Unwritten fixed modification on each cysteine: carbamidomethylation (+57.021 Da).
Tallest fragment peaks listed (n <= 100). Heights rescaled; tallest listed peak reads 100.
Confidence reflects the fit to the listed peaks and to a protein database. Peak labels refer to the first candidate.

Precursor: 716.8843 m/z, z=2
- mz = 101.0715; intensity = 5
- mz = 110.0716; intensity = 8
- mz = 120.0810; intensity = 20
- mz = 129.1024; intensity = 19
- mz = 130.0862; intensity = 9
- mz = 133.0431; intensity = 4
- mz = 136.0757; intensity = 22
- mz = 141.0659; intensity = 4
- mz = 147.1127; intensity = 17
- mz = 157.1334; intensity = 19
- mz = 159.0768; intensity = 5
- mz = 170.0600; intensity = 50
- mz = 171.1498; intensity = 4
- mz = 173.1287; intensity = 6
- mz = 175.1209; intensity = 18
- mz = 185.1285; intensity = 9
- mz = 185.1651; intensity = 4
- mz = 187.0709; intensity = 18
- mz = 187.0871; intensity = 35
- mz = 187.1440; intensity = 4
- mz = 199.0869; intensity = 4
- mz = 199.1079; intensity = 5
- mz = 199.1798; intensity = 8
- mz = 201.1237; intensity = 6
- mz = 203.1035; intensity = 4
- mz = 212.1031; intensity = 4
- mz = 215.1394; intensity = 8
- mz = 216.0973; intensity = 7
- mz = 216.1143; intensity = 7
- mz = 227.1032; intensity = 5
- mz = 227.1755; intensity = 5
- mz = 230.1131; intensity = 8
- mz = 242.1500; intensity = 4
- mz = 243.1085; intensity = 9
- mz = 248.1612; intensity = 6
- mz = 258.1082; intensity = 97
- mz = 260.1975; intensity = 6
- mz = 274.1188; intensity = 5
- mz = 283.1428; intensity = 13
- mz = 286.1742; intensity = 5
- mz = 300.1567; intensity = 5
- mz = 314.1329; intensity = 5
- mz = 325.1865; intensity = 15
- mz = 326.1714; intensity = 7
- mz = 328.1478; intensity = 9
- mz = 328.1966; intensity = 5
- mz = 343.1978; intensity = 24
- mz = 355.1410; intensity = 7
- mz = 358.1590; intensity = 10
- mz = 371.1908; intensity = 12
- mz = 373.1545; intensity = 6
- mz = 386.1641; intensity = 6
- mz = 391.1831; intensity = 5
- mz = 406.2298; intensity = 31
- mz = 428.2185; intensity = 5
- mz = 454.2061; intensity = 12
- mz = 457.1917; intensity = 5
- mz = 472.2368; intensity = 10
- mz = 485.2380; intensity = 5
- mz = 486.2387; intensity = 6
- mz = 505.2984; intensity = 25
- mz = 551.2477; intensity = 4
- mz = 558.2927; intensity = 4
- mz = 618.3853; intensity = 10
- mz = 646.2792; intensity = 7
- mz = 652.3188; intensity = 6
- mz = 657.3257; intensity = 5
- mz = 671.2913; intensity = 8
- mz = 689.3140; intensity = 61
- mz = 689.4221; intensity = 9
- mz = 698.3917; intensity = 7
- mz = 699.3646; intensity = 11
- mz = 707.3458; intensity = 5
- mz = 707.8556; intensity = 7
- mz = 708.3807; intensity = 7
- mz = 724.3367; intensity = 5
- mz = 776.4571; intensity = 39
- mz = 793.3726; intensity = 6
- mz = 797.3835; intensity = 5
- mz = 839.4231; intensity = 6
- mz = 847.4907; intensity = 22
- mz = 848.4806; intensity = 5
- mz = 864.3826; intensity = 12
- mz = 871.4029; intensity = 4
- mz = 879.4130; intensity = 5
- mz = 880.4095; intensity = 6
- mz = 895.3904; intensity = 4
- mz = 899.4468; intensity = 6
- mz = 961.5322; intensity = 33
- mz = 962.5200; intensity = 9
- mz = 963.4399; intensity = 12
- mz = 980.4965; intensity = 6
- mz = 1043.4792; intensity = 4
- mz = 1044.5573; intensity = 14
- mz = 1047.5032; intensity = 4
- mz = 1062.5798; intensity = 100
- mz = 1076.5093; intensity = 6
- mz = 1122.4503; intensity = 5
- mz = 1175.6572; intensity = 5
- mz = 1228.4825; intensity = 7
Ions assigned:
129.1024	y1-H2O
130.0862	y1-NH3
147.1127	y1
157.1334	int(AI-CO)
159.0768	a2
185.1285	int(AI)
187.0709	b2
187.1440	int(IT-CO)
203.1035	int(TT)
215.1394	int(IT)
216.0973	int(TN)
230.1131	a3
248.1612	y2
258.1082	b3
286.1742	int(AIT)
300.1567	int(DAI)
343.1978	a4
371.1908	b4
406.2298	y4
472.2368	b5
505.2984	y5
618.3853	y6
657.3257	b7
689.4221	y7
708.3807	p-NH3(2+)
776.4571	y8
797.3835	b9-H2O
847.4907	y9
961.5322	y10
1044.5573	y11-H2O
1062.5798	y11
1175.6572	y12
Interpretation: ADAITNASAIVGTTK, 0.99
Modified residues: none
Elemental formula: C60H105N17O23
Monoisotopic mass: 1431.7569 Da
Mass error: -2.0 ppm
Bonds covered: 12 of 14
Order taken from the database: A1-D2, G12-T13

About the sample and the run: This one is from Arabidopsis thaliana. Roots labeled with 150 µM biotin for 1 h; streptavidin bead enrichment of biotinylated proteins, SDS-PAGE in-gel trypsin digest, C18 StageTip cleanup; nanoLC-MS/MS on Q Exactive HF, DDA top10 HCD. Recorded for this sample: strain: Col-0; material: root; treatment: biotin 150 µM, 1 h; extract: streptavidin pull-down of biotinylated proteins. Digestion of the proteins employed trypsin. Measurements were performed with Q Exactive HF as the instrument. These are deconvoluted peaks, so an ion of higher charge, the precursor included, can appear at its 1+ m/z.